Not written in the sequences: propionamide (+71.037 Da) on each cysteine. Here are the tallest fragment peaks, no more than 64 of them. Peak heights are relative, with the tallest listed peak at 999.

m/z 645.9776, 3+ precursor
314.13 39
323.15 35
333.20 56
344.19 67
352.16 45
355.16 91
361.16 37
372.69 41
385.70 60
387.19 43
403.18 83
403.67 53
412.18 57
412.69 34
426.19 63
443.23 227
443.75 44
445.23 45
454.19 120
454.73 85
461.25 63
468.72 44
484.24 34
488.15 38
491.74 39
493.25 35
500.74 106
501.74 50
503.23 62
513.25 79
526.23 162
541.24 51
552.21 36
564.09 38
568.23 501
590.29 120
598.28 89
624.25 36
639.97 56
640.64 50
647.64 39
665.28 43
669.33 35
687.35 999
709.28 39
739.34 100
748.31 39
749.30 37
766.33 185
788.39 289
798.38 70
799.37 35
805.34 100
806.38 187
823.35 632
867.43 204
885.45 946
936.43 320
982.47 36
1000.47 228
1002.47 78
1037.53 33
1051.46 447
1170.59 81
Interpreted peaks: {"314.13": "DPT internal", "333.20": "y2", "385.70": "y6-H2O++", "387.19": "TGID internal", "403.18": "b8-H2O++", "412.18": "b8++", "426.19": "a4", "443.23": "y7++", "454.19": "b4", "461.25": "y3", "468.72": "b9++", "484.24": "PTGID internal", "491.74": "y8-H2O++", "500.74": "y8++", "526.23": "b10++", "541.24": "PEQW internal", "568.23": "b5", "590.29": "y4", "639.97": "parent-H2O+++", "665.28": "b6", "669.33": "y5-H2O", "687.35": "y5", "739.34": "PTPEQW internal", "748.31": "b7-H2O", "749.30": "b7-NH3", "766.33": "b7", "788.39": "y6", "805.34": "b8-H2O", "823.35": "b8", "867.43": "y7-H2O", "885.45": "y7", "936.43": "b9", "982.47": "y8-H2O", "1000.47": "y8", "1051.46": "b10", "1170.59": "y10"}
Peptide: ACAHNPTGIDPTPEQWK
Estimated confidence: high, 99%
Modifications: only the fixed ones; Monoisotopic mass: 1934.8945 Da; Intensity explained: 81%; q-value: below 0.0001; Organism: Homo sapiens; Measured neutral mass: 1934.911 Da; Cleavage: one end was not made by the enzyme; Order not shown by the fragments: A1-H4, W16-K17

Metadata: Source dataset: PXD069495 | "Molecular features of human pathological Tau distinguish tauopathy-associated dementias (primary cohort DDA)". The biological source of the sample is Homo sapiens. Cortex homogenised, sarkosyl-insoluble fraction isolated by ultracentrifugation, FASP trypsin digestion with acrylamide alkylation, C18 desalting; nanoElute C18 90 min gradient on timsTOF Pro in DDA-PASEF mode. Experimental condition: material: cerebral cortex; clinical group: chronic traumatic encephalopathy; extract: sarkosyl-insoluble fraction. The sample was digested using trypsin. Measured on timsTOF Pro.